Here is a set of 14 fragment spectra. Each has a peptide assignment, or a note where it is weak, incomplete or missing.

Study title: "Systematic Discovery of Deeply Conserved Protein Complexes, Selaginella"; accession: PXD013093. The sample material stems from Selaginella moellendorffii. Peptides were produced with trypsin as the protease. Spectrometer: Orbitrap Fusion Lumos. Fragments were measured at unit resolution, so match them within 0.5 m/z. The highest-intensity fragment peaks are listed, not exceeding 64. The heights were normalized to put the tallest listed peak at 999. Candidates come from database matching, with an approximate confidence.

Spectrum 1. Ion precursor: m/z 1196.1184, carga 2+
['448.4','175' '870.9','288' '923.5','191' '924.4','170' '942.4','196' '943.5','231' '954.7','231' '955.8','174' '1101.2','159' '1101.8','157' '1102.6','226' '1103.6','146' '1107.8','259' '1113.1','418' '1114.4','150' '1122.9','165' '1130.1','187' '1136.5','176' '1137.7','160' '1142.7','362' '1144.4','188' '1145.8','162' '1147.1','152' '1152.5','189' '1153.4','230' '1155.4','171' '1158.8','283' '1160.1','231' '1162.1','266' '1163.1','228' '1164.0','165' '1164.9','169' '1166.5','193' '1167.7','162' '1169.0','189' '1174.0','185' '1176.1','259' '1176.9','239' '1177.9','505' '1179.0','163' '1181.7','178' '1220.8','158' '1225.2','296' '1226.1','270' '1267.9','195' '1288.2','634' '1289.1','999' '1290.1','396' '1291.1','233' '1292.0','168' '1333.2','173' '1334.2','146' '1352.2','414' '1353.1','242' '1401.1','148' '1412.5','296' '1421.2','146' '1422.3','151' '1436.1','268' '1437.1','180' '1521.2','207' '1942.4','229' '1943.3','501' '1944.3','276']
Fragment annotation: no assignments
Leading candidate: no peptide assigned

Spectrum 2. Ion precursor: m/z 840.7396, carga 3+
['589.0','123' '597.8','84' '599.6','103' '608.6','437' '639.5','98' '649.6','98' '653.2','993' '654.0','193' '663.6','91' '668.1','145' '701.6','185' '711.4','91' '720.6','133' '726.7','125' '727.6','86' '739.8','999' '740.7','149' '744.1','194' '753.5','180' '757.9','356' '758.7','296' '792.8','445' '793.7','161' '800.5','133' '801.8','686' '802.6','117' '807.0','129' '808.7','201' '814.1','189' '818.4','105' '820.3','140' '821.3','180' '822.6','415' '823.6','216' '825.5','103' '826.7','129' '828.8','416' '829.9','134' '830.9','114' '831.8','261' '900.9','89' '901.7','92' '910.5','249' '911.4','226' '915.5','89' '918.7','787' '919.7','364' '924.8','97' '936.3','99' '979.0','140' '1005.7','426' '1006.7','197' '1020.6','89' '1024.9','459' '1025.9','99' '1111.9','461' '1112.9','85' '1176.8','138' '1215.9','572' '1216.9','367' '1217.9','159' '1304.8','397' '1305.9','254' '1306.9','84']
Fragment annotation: {"649.6": "y6", "720.6": "y7 +A", "918.7": "y9 +PT", "1005.7": "y10 +S", "1215.9": "y12 +PL", "608.6": "y12²⁺", "701.6": "b5", "1176.8": "b9", "589.0": "b9²⁺", "919.7": "y9 isotope", "1006.7": "y10 isotope", "1216.9": "y12 isotope"}
Leading candidate: FDWDHPQHLQ[+0.9840]PLSPTASSNSVR (0.40) or FDWDHPQ[+0.9840]HLQPLSPTASSNSVR (0.30) or FDWDHPQHLQPLSPTASSNSVR selected as M+1 (0.10)
The extra dalton could be deamidation or an isotope peak.

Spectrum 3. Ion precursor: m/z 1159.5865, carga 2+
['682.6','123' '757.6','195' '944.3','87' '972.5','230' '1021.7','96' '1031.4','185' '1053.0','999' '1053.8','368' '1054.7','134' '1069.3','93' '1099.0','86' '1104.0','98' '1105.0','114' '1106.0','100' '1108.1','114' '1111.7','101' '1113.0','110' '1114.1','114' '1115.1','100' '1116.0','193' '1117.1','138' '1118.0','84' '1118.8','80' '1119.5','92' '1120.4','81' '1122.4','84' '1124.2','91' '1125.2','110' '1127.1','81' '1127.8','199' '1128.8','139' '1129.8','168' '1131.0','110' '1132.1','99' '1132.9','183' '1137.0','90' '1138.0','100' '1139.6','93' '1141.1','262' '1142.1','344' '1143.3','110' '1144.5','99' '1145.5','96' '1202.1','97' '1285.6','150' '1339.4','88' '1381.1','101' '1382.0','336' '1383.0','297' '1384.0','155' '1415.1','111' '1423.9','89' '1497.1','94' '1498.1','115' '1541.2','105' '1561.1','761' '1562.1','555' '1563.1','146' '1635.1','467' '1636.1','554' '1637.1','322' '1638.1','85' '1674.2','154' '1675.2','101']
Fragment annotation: no assignments
Leading candidate: unassigned

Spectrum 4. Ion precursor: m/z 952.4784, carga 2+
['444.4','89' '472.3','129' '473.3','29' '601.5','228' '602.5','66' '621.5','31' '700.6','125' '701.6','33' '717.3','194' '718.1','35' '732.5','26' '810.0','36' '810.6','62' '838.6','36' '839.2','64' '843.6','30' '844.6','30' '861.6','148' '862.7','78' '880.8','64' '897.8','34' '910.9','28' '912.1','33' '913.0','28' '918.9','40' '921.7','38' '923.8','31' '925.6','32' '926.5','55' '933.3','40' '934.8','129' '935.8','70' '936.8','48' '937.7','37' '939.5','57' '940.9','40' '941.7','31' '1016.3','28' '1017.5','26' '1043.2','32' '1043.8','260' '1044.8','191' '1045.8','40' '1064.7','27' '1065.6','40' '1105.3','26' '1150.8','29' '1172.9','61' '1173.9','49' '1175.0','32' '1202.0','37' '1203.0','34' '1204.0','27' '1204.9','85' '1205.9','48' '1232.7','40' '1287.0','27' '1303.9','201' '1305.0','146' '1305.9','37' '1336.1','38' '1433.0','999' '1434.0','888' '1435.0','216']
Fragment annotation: {"601.5": "y5", "700.6": "y6 +V", "1043.8": "y9 +PFV", "1172.9": "y10 +E", "1433.0": "y12 +PY", "717.3": "y12²⁺", "472.3": "b4", "732.5": "b6 +PY", "861.6": "b7 +E", "1204.9": "b10 +PFV", "1303.9": "b11 +V", "843.6": "b7-H2O", "444.4": "a4", "473.3": "b4 isotope", "602.5": "y5 isotope", "701.6": "y6 isotope", "862.7": "b7 isotope", "1044.8": "y9 isotope", "1173.9": "y10 isotope", "1205.9": "b10 isotope", "1305.0": "b11 isotope", "1434.0": "y12 isotope"}
Leading candidate: N[+0.9840]LGWPYEPFVVPEEVK (0.90)
Calculated mass: 1902.9404 Da
Explained intensity: 69%
Order taken from the database: N1-W4, P5-Y6, P8-V10, P12-K16

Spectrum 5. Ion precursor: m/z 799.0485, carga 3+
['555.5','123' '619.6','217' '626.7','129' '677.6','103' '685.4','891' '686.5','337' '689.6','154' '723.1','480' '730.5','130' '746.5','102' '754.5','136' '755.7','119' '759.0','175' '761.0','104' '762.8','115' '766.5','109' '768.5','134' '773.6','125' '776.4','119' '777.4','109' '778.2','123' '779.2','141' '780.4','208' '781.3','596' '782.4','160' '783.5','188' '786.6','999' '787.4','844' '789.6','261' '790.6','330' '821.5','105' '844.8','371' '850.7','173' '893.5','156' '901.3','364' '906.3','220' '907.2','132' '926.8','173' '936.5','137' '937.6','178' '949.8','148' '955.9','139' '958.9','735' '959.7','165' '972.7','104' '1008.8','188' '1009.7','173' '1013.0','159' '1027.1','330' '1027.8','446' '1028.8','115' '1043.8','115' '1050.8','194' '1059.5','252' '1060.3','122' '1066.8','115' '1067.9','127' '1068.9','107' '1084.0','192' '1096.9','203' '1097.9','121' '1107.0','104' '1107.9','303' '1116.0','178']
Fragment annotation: {"790.6": "y6", "937.6": "y7 +F", "685.4": "y11²⁺", "844.8": "y14²⁺ +GFD", "901.3": "y15²⁺ +L", "958.9": "y16²⁺ +D", "1027.8": "y17²⁺ +H", "1084.0": "y18²⁺ +I", "723.1": "y18³⁺", "936.5": "b16²⁺"}
Leading candidate: EVIHDLGFDSSQ[+0.9840]EFHEYTIK (0.50) or EVIHDLGFDSSQEFHEYTIK selected as M+1 (0.40)
The extra dalton could be deamidation or an isotope peak.

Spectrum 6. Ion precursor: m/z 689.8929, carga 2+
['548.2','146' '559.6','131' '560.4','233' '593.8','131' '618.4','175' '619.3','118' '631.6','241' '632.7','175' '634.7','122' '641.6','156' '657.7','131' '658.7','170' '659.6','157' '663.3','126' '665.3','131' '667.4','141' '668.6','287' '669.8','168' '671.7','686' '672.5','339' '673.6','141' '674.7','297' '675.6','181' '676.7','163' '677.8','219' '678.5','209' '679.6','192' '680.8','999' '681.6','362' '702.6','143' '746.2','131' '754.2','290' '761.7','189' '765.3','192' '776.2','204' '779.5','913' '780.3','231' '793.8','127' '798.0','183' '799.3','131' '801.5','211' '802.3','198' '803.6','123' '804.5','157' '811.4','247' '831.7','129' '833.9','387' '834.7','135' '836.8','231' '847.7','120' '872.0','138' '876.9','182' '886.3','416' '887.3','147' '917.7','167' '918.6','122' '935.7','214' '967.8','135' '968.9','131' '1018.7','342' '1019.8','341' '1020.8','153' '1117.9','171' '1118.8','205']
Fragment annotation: {"560.4": "y6", "631.6": "y7 +A", "702.6": "y8 +A", "803.6": "y9 +T", "917.7": "y10 +N", "1018.7": "y11 +T", "1117.9": "y12 +V", "801.5": "b8-NH3", "680.8": "precursor-H2O²⁺", "918.6": "y10 isotope"}
Leading candidate: FLVTNTAAGSVIGK selected as M+1 (0.98)
Calculated mass: 1376.7664 Da
Explained intensity: 19%
Order taken from the database: F1-L2, G9-K14

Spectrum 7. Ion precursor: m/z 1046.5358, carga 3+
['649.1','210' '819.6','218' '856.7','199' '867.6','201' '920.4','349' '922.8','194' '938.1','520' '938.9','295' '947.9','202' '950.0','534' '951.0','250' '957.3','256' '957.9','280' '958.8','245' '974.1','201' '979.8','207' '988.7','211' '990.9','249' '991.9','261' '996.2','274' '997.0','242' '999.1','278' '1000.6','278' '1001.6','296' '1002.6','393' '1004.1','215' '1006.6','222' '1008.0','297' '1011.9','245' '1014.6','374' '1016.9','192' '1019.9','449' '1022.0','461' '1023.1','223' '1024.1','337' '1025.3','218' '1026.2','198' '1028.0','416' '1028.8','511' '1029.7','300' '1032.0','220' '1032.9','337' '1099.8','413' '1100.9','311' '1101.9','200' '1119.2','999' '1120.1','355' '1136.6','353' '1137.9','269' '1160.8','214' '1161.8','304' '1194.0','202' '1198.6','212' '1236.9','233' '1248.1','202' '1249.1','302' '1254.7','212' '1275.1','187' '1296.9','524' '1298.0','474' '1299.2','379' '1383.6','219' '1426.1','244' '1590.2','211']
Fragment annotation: {"1296.9": "y11", "649.1": "y11²⁺", "1136.6": "b10", "920.4": "b16²⁺", "1248.1": "b22²⁺", "1298.0": "y11 isotope"}
Leading candidate: DGKPYALDYLPTVIYEPM[+15.9949]SVLITMFNK selected as M+3 (0.35) or DGKPYALDYLPTVIYEPM[+15.9949]SVLITMFN[+0.9840]K selected as M+2 (0.05) or DGKPYALDYLPTVIYEPMSVLITM[+15.9949]FNK selected as M+3 (0.05)

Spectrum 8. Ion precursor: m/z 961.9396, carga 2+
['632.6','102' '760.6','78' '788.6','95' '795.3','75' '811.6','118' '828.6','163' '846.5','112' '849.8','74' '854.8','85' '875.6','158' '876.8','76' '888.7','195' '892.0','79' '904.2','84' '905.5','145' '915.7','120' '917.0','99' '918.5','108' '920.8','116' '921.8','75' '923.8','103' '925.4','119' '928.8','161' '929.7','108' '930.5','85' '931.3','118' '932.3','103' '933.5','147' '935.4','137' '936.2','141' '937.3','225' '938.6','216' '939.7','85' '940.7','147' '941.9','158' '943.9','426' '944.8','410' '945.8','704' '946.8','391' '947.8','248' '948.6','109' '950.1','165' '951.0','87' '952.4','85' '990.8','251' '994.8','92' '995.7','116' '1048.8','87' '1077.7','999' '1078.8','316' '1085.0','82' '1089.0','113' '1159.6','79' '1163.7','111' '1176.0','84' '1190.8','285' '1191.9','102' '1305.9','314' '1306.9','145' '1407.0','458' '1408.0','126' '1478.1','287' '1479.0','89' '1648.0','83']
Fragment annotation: {"632.6": "y5", "760.6": "y6 +Q", "875.6": "y7 +D", "990.8": "y8 +D", "1077.7": "y9 +S", "1190.8": "y10 +I", "1305.9": "y11 +D", "1407.0": "y12 +T", "1478.1": "y13 +A", "846.5": "b8", "933.5": "b9 +S", "1048.8": "b10 +D", "1163.7": "b11 +D", "828.6": "b8-H2O", "915.7": "b9-H2O", "1648.0": "y15 or b15", "876.8": "y7 isotope", "1078.8": "y9 isotope", "1191.9": "y10 isotope", "1306.9": "y11 isotope", "1408.0": "y12 isotope", "1479.0": "y13 isotope"}
Leading candidate: W[+31.9898]GGLATDISDDQQDITR (0.85)
Calculated mass: 1921.8654 Da
Explained intensity: 42%
Order taken from the database: W1-L4, Q13-R17

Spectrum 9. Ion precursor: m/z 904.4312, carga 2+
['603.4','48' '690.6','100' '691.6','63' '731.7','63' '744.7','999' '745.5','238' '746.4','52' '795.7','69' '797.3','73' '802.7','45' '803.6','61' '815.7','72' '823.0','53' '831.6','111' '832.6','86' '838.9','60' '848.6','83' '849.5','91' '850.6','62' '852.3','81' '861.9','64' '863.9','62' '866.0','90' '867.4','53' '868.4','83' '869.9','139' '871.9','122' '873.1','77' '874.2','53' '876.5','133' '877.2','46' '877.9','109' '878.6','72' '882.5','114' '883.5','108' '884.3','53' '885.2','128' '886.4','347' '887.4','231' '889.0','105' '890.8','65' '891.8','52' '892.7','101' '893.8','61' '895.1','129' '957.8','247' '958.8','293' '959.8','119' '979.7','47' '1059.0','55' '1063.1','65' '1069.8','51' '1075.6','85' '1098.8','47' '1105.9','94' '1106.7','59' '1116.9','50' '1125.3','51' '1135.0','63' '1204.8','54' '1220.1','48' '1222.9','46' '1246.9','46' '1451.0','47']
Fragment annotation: no assignments
Leading candidate: no peptide assigned

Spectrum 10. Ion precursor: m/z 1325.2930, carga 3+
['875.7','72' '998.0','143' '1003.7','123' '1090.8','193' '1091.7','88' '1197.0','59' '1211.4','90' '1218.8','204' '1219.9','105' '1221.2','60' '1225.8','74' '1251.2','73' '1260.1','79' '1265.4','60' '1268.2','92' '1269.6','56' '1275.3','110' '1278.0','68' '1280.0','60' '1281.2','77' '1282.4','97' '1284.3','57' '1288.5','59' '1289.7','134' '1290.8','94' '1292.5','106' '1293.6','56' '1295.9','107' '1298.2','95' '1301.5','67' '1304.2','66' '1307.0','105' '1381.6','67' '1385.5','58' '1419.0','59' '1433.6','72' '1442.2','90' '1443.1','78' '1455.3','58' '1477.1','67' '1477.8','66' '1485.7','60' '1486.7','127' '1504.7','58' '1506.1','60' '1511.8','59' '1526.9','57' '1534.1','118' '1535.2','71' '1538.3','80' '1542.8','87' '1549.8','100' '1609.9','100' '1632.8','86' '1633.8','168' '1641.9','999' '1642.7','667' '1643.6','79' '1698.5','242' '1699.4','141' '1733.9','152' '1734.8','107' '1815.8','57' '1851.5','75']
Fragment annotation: {"875.7": "y9", "1003.7": "y11 +GA", "1090.8": "y12 +S", "1218.8": "y14 +GA", "1289.7": "y15 +A", "1419.0": "y16 +E", "1534.1": "y17 +D", "1455.3": "y29²⁺", "1641.9": "y32²⁺ +PYL", "1698.5": "y33²⁺ +L", "1733.9": "y34²⁺ +A", "1442.2": "b27²⁺", "1549.8": "b30²⁺ +SGA", "1851.5": "b37²⁺", "1091.7": "y12 isotope", "1219.9": "y14 isotope", "1290.8": "y15 isotope", "1535.2": "y17 isotope"}
Leading candidate: SAANYALPYLM[+15.9949]GWHYATEVN[+0.9840]GIDEAGASGASVSGTTAPR selected as M+1 (0.70)

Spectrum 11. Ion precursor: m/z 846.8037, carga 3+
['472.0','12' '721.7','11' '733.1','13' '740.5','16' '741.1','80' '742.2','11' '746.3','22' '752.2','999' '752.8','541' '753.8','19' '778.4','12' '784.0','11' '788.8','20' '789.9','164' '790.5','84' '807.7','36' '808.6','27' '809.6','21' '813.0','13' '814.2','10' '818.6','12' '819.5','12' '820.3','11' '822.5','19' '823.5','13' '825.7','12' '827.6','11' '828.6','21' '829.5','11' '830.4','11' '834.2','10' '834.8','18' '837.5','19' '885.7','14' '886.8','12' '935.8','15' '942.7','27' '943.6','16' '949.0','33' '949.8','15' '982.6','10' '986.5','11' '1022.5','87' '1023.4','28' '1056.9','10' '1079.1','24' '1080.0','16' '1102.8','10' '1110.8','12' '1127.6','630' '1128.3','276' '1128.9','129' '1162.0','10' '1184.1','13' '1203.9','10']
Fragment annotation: {"942.7": "y8", "949.0": "y17²⁺", "1022.5": "y18²⁺ +F", "1079.1": "y19²⁺ +I", "1127.6": "y20²⁺ +P", "752.2": "y20³⁺", "789.9": "y21³⁺ or b15-H2O²⁺", "943.6": "y8 isotope"}
Leading candidate: VAIPIFNN[+0.9840]ITVLDAIGPYEALHR selected as M+1 (0.35) or VAIPIFN[+0.9840]NITVLDAIGPYEALHR selected as M+1 (0.30)

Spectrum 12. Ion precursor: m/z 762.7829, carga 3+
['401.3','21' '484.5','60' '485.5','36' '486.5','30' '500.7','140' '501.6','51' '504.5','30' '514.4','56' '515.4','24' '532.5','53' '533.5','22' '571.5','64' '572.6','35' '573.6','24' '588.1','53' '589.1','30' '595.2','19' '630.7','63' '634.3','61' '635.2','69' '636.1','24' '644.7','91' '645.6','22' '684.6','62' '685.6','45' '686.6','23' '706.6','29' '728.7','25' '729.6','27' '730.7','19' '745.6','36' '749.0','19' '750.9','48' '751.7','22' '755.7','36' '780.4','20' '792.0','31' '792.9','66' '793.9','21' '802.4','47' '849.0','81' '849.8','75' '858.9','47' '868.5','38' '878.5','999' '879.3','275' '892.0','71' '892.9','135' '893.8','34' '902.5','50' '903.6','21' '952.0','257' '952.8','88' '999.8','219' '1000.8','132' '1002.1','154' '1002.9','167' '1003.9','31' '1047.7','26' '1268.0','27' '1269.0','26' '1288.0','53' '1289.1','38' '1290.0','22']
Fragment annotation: {"484.5": "y4", "571.5": "y5 +S", "684.6": "y6 +I", "755.7": "y7 +A", "999.8": "y9 +PF", "500.7": "y9²⁺", "878.5": "y16²⁺", "952.0": "y17²⁺ +F", "1002.1": "y18²⁺ +T", "532.5": "b5", "728.7": "b7 +PV", "588.1": "b11²⁺", "1288.0": "b12 +L", "644.7": "b12²⁺", "533.5": "b5 isotope", "1000.8": "y9 isotope", "1289.1": "b12 isotope"}
Leading candidate: LGLTFPVPVEVLPFAISPVLR + a sodium ion in place of a proton (+21.982 Da) (site open) (0.90)

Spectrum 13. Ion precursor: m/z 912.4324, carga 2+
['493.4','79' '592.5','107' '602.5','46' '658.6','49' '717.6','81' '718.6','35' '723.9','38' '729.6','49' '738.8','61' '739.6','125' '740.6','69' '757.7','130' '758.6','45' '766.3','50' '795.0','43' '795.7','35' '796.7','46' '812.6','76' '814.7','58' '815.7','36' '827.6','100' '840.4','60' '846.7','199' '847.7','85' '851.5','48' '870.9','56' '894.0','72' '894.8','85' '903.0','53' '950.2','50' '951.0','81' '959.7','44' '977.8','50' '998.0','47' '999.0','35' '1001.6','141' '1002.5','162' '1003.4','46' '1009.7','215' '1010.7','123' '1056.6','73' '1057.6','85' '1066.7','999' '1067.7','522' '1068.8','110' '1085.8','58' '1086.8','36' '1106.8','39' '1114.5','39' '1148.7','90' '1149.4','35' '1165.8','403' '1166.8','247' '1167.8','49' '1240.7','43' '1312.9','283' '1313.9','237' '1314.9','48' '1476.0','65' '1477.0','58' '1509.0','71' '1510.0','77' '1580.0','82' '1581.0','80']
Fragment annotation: {"602.5": "y6", "717.6": "y7 +D", "846.7": "y8 +E", "1009.7": "y9 +Y", "1066.7": "y10 +G", "1165.8": "y11 +V", "1312.9": "y12 +F", "1476.0": "y13 +Y", "658.6": "b5", "757.7": "b6 +V", "814.7": "b7 +G", "977.8": "b8 +Y", "1106.8": "b9 +E", "1509.0": "b13", "1580.0": "b14 +A", "493.4": "b4-H2O", "739.6": "b6-H2O", "796.7": "b7-H2O", "959.7": "b8-H2O", "729.6": "a6", "718.6": "y7 isotope", "758.6": "b6 isotope", "815.7": "b7 isotope", "847.7": "y8 isotope", "1010.7": "y9 isotope", "1067.7": "y10 isotope", "1166.8": "y11 isotope", "1313.9": "y12 isotope", "1477.0": "y13 isotope", "1510.0": "b13 isotope", "1581.0": "b14 isotope"}
Leading candidate: FSLYFVGYEDSAEAPK selected as M+1 (0.99)
Calculated mass: 1821.8461 Da
Explained intensity: 68%
Order taken from the database: F1-L3, S11-E13, P15-K16

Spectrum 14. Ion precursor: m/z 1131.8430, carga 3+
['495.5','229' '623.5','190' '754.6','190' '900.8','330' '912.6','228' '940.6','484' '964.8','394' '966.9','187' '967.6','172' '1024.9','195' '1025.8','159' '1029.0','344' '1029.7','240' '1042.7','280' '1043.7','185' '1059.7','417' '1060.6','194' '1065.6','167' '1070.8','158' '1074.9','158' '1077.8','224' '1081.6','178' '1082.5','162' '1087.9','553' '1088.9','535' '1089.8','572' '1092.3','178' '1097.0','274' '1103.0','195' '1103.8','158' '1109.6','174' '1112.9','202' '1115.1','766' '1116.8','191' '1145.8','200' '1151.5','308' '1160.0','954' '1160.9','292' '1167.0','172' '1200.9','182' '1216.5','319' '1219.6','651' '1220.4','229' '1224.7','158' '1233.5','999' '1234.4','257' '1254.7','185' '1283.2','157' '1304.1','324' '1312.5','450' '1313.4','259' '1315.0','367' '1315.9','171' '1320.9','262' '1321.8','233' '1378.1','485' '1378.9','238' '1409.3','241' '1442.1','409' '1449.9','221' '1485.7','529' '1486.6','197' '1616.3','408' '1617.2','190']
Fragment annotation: {"495.5": "y4", "623.5": "y5 +Q", "1216.5": "y10", "912.6": "b7", "1059.7": "b8 +F", "1320.9": "b11 +GGF", "1089.8": "b18²⁺", "1219.6": "b20²⁺ +LF", "1312.5": "b22²⁺ +DA", "1060.6": "b8 isotope", "1321.8": "b11 isotope"}
Leading candidate: YLNDENYFGGFEQQDLN[+0.9840]ELFDAM[+15.9949]QSNFK (0.20) or YLN[+0.9840]DENYFGGFEQQDLNELFDAM[+15.9949]QSNFK (0.15) or YLNDEN[+0.9840]YFGGFEQQDLNELFDAM[+15.9949]QSNFK (0.15) or YLNDENYFGGFEQQ[+0.9840]DLNELFDAM[+15.9949]QSNFK (0.10)